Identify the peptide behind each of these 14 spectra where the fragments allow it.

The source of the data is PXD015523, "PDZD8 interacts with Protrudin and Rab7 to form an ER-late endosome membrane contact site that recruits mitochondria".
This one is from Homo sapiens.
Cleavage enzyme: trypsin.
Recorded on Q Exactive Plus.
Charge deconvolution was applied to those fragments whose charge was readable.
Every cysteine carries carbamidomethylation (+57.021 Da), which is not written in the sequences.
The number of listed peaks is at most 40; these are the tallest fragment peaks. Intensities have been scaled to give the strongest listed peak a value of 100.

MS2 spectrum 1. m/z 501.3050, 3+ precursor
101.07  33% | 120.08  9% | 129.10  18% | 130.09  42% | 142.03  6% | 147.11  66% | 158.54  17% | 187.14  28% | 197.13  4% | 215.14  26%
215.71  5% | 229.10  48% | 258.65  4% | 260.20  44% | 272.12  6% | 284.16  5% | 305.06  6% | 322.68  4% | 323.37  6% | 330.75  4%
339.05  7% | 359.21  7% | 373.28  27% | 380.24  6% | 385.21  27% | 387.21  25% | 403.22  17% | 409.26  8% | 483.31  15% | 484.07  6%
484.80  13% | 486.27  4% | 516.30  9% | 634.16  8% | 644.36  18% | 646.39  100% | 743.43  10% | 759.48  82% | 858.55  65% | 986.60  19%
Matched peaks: 147.11 -> y(1) +K, 260.20 -> y(2) +L, 373.28 -> y(3) +L, 187.14 -> y(3)^2+, 646.39 -> y(5) +WS, 129.10 -> y(1)-18, 130.09 -> y(1)-17
Possible identities:
#1 IVHGPRVPWSLLK 90%

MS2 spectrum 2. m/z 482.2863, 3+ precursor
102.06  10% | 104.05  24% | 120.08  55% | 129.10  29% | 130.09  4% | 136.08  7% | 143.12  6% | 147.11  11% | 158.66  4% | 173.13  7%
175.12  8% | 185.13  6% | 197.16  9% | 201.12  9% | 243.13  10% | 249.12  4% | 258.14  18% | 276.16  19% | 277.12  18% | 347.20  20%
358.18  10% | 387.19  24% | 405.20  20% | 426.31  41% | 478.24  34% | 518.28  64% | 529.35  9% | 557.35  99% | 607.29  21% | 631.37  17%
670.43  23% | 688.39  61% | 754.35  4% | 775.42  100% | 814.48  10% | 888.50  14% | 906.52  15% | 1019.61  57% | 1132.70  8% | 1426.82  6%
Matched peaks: 147.11 -> y(1) +K, 276.16 -> y(2) +E, 405.20 -> y(3) +E, 518.28 -> y(4) +I, 631.37 -> y(5) +L, 688.39 -> y(6) +G, 775.42 -> y(7) +S, 888.50 -> y(8) +L, 426.31 -> b(4), 557.35 -> b(5) +M, 670.43 -> b(6) +L, 814.48 -> b(8) +SG, 129.10 -> y(1)-18, 130.09 -> y(1)-17, 258.14 -> y(2)-18, 387.19 -> y(3)-18, 529.35 -> a(5), 173.13 -> LS-28 internal, 185.13 -> LA internal, 201.12 -> LS internal, 243.13 -> IE internal, 102.06 -> E immonium, 104.05 -> M immonium
Possible identities:
#1 KLALMLSGLIEEK 99%

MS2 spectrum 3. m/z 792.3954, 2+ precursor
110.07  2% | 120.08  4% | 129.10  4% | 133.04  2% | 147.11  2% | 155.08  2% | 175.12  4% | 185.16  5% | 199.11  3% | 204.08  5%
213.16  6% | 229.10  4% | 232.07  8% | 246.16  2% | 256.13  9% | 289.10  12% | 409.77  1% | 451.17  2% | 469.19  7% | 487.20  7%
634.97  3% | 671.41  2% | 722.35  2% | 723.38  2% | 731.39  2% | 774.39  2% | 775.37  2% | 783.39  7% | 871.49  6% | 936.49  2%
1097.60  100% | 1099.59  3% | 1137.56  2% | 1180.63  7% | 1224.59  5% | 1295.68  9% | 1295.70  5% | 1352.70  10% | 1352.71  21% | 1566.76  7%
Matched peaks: 175.12 -> y(1) +R, 246.16 -> y(2) +A, 671.41 -> y(6), 871.49 -> y(8) +AE, 1097.60 -> y(10) +PE, 1295.70 -> y(12) +PT, 1352.71 -> y(13) +G, 232.07 -> b(2) +CA, 289.10 -> b(3) +G, 487.20 -> b(5) +PT, 1180.63 -> y(11)-18, 469.19 -> b(5)-18, 133.04 -> a(1), 204.08 -> a(2), 783.39 -> parent-18^2+, 155.08 -> GP internal, 199.11 -> PT internal, 256.13 -> GPT internal
Possible identities:
#1 CAGPTPEAELQALAR 99%

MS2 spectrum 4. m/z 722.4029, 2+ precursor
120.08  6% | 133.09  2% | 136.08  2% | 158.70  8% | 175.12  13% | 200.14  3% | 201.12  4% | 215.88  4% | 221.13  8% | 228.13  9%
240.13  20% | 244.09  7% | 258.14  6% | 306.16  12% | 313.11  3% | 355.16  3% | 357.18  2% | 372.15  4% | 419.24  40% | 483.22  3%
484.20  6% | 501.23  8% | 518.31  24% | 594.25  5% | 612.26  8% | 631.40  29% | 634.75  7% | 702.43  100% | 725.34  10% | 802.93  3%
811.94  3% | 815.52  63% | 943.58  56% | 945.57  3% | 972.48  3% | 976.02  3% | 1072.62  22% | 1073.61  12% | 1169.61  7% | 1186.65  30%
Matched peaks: 175.12 -> y(1) +R, 306.16 -> y(2) +M, 419.24 -> y(3) +L, 518.31 -> y(4) +V, 631.40 -> y(5) +L, 702.43 -> y(6) +A, 815.52 -> y(7) +I, 943.58 -> y(8) +Q, 1072.62 -> y(9) +E, 1186.65 -> y(10) +N, 258.14 -> b(3) +GSL, 501.23 -> b(5) +NE, 240.13 -> b(3)-18, 355.16 -> b(4)-17, 483.22 -> b(5)-18, 484.20 -> b(5)-17, 612.26 -> b(6)-17, 725.34 -> b(7)-17, 200.14 -> LN-28 internal, 201.12 -> SL internal, 228.13 -> LN internal, 244.09 -> NE internal, 357.18 -> LNE internal, 372.15 -> NEQ internal
Possible identities:
#1 GSLNEQIALVLMR 99%

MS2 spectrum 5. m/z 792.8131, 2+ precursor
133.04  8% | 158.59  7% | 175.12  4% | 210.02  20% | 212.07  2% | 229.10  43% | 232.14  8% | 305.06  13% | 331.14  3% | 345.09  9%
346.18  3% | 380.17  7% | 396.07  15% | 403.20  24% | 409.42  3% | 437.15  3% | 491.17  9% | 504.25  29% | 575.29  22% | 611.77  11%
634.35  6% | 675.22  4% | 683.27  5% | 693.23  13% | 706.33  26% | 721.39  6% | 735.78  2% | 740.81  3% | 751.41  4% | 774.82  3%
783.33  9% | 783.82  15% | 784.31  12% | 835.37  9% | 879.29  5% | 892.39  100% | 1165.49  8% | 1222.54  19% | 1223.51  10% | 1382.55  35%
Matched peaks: 175.12 -> y(1) +R, 1382.55 -> y(12), 683.27 -> y(12)-17^2+, 783.82 -> parent-18^2+, 784.31 -> parent-17^2+, 133.04 -> C(cam) immonium
Possible identities:
#1 DSDMGSRPESMGCR 60%

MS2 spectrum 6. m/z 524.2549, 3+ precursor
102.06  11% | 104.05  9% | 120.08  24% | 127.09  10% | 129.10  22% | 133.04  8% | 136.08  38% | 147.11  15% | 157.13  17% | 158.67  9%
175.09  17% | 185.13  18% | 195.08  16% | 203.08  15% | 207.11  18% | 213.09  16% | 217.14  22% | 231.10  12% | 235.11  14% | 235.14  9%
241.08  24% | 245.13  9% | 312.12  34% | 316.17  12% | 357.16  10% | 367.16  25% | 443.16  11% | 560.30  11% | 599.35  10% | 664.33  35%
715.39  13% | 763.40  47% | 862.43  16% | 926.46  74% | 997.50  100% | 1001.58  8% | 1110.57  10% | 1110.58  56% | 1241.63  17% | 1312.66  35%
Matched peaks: 147.11 -> y(1) +K, 664.33 -> y(5), 763.40 -> y(6) +V, 926.46 -> y(7) +Y, 997.50 -> y(8) +A, 1110.58 -> y(9) +I, 1241.63 -> y(10) +M, 1312.66 -> y(11) +A, 129.10 -> y(1)-18, 241.08 -> b(2)-18, 312.12 -> b(3)-18, 443.16 -> b(4)-18, 102.06 -> a(1), 231.10 -> a(2), 157.13 -> IA-28 internal, 175.09 -> AM-28 internal, 185.13 -> IA internal, 203.08 -> AM internal, 207.11 -> AY-28 internal, 217.14 -> MI-28 internal, 235.11 -> AY internal, 245.13 -> MI internal, 316.17 -> AMI internal, 104.05 -> M immonium, 136.08 -> Y immonium
Possible identities:
#1 EEAMIAYVEEMKK 99%

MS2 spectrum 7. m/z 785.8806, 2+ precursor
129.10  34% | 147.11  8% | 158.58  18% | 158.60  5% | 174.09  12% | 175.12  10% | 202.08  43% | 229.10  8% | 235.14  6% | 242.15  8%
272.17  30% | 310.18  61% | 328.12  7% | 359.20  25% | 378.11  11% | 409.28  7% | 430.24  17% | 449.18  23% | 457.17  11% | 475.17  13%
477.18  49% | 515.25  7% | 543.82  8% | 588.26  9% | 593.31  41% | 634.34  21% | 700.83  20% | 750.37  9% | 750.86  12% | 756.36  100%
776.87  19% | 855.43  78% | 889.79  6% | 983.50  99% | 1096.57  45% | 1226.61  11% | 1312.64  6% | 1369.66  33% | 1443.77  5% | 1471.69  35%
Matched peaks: 175.12 -> y(1) +R, 272.17 -> y(2) +P, 359.20 -> y(3) +S, 430.24 -> y(4) +A, 593.31 -> y(5) +Y, 756.36 -> y(6) +Y, 855.43 -> y(7) +V, 983.50 -> y(8) +Q, 1096.57 -> y(9) +L, 1312.64 -> y(11) +SE, 1369.66 -> y(12) +G, 202.08 -> b(2) +NS, 475.17 -> b(5) +GSE, 588.26 -> b(6) +L, 328.12 -> b(4)-18, 457.17 -> b(5)-18, 174.09 -> a(2), 776.87 -> parent-18^2+, 242.15 -> LQ internal
Possible identities:
#1 NSGSELQVYYASPR 99%

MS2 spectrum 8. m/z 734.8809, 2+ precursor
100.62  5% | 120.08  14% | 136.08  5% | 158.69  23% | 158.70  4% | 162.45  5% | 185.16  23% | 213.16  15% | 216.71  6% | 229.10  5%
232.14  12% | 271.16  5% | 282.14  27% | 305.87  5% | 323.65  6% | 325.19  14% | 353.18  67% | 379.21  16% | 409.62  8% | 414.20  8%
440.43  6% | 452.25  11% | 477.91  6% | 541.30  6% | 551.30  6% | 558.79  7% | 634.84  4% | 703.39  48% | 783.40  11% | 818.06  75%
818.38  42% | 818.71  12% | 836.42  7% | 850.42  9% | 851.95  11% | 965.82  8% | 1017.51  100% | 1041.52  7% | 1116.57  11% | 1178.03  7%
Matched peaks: 232.14 -> y(2) +GR, 379.21 -> y(3) +F, 703.39 -> y(6) +PQV, 1017.51 -> y(9) +GQE, 1116.57 -> y(10) +V, 558.79 -> y(10)^2+, 282.14 -> b(3) +(pyro)-QVA, 353.18 -> b(4) +A, 452.25 -> b(5) +V, 325.19 -> a(4), 120.08 -> F immonium
Possible identities:
#1 (pyro)-QVAAVGQEPQVFGR 90%

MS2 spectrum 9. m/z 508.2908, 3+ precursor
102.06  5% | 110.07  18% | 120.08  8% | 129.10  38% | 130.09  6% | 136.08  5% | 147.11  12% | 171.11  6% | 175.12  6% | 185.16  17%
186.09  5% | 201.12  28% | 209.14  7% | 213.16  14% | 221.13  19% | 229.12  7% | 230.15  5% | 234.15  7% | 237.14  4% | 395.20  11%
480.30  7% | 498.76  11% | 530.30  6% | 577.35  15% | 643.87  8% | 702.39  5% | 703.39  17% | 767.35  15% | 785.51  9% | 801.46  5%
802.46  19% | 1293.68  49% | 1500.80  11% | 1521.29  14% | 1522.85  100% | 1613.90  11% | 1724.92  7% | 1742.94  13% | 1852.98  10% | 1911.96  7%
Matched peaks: 147.11 -> y(1) +K, 234.15 -> y(2) +S, 643.87 -> y(12)^2+, 237.14 -> b(2) +HV, 577.35 -> b(6), 129.10 -> y(1)-18, 130.09 -> y(1)-17, 801.46 -> b(8)-18, 209.14 -> a(2), 102.06 -> E immonium, 110.07 -> H immonium
Possible identities:
#1 HVVLGAIENKVESK 90%

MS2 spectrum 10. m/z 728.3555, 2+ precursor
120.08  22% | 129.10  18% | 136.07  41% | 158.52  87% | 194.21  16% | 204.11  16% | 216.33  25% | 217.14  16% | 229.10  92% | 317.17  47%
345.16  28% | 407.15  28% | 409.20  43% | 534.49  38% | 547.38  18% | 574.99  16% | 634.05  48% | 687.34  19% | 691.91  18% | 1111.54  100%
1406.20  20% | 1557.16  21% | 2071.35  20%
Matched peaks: 1111.54 -> y(9), 345.16 -> b(3) +IAC, 317.17 -> a(3), 120.08 -> F immonium
Possible identities:
#1 IACSFPKSQDFR 60%

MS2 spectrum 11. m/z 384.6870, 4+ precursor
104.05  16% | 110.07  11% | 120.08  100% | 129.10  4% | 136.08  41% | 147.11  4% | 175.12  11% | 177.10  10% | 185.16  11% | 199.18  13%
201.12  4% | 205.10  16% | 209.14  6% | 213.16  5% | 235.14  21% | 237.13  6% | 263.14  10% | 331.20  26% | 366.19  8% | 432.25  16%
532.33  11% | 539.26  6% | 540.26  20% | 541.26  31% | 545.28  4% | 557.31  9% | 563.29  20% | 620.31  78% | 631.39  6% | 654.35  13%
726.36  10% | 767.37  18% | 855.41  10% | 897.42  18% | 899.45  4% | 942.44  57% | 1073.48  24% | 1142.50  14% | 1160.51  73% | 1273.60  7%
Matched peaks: 175.12 -> y(1) +R, 726.36 -> y(5), 855.41 -> y(6) +E, 942.44 -> y(7) +S, 1073.48 -> y(8) +M, 1160.51 -> y(9) +S, 1273.60 -> y(10) +L, 263.14 -> b(2) +YV, 1142.50 -> y(9)-18, 539.26 -> b(9)-18^2+, 235.14 -> a(2), 185.16 -> VL-28 internal, 201.12 -> LS internal, 213.16 -> VL internal, 104.05 -> M immonium, 110.07 -> H immonium, 136.08 -> Y immonium
Possible identities:
#1 YVLSMSEERHER 99%

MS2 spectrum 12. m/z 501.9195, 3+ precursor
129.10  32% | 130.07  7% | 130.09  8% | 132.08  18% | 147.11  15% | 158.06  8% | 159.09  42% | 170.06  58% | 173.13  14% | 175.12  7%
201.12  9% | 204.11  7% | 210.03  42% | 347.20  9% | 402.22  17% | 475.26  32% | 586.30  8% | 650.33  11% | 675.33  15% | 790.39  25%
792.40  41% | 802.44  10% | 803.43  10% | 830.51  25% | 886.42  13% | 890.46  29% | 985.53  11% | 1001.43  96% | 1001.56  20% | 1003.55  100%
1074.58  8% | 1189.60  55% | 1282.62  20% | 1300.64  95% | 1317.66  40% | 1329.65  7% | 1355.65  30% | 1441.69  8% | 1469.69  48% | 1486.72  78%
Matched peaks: 147.11 -> y(1) +K, 830.51 -> y(7), 1074.58 -> y(9) +ED, 1189.60 -> y(10) +D, 1317.66 -> y(11) +Q, 129.10 -> y(1)-18, 130.09 -> y(1)-17, 586.30 -> y(10)-18^2+, 1300.64 -> y(11)-17, 650.33 -> y(11)-18^2+, 159.09 -> W immonium
Possible identities:
#1 WQDEDGKKQLEK 90%

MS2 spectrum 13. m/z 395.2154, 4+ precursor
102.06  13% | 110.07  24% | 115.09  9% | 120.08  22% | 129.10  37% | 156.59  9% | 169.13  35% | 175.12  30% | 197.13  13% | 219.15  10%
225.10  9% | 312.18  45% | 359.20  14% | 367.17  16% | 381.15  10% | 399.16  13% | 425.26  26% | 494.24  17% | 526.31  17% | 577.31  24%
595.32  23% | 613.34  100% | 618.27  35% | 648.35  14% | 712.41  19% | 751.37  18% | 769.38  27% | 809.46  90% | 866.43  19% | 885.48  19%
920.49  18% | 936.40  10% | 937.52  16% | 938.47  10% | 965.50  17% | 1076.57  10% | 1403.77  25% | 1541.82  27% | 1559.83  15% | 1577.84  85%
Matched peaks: 175.12 -> y(1) +R, 312.18 -> y(2) +H, 156.59 -> y(2)^2+, 425.26 -> y(3) +L, 526.31 -> y(4) +T, 613.34 -> y(5) +S, 712.41 -> y(6) +V, 809.46 -> y(7) +P, 1403.77 -> y(12), 399.16 -> b(4), 769.38 -> b(7) +IKE, 866.43 -> b(8) +P, 965.50 -> b(9) +V, 920.49 -> y(8)-18, 381.15 -> b(4)-18, 494.24 -> b(5)-18, 751.37 -> b(7)-18, 1577.84 -> parent, 169.13 -> PV-28 internal, 197.13 -> PV internal, 225.10 -> SH internal, 102.06 -> E immonium, 110.07 -> H immonium
Possible identities:
#1 SSHSIKEPVSTLHR 99%

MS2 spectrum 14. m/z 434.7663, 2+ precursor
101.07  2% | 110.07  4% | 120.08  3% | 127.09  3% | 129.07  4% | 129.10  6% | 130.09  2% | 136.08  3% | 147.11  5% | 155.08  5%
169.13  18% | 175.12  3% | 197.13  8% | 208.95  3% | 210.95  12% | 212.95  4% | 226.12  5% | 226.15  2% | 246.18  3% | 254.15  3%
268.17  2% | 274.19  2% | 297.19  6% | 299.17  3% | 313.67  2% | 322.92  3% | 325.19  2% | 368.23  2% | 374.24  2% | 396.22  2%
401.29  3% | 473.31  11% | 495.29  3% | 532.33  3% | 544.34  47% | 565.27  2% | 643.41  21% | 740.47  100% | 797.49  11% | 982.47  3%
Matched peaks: 147.11 -> y(1) +K, 246.18 -> y(2) +V, 374.24 -> y(3) +Q, 473.31 -> y(4) +V, 544.34 -> y(5) +A, 643.41 -> y(6) +V, 740.47 -> y(7) +P, 797.49 -> y(8) +G, 129.07 -> b(2) +AG, 226.12 -> b(3) +P, 325.19 -> b(4) +V, 396.22 -> b(5) +A, 495.29 -> b(6) +V, 129.10 -> y(1)-18, 130.09 -> y(1)-17, 101.07 -> a(2), 297.19 -> a(4), 368.23 -> a(5), 127.09 -> GP-28 internal, 155.08 -> GP internal, 169.13 -> PV-28 internal, 197.13 -> PV internal, 254.15 -> GPV internal, 268.17 -> PVA internal, 299.17 -> AVQ internal
Possible identities:
#1 AGPVAVQVK 99%